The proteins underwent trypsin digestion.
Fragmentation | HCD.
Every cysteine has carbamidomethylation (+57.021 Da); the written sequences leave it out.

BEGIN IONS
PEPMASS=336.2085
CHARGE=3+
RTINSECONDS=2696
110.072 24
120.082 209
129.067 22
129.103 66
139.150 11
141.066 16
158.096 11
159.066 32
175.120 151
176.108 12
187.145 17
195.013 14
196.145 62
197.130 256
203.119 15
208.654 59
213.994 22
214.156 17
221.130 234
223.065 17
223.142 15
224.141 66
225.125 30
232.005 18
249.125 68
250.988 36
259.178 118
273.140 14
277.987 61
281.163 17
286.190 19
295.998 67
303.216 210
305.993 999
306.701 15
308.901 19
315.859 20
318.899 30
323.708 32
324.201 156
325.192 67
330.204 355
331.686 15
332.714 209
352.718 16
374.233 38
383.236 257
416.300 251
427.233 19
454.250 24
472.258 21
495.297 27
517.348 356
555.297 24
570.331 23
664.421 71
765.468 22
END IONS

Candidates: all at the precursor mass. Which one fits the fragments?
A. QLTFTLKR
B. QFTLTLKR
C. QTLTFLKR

Select A (QLTFTLKR).

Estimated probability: 99%
What each peak is: 120.082 imm. F, 158.096 y1-NH3, 175.120 y1, 208.654 y3++, 214.156 a2, 221.130 TF-CO internal, 224.141 b2-H2O, 225.125 b2-NH3, 249.125 TF internal, 259.178 y4++, 286.190 y2-NH3, 303.216 y2, 323.708 y5-H2O++, 324.201 y5-NH3++, 325.192 b3-H2O, 330.204 p-H2O+++, 332.714 y5++, 374.233 y6-H2O++, 383.236 y6++, 416.300 y3, 472.258 b4-H2O, 517.348 y4, 664.421 y5, 765.468 y6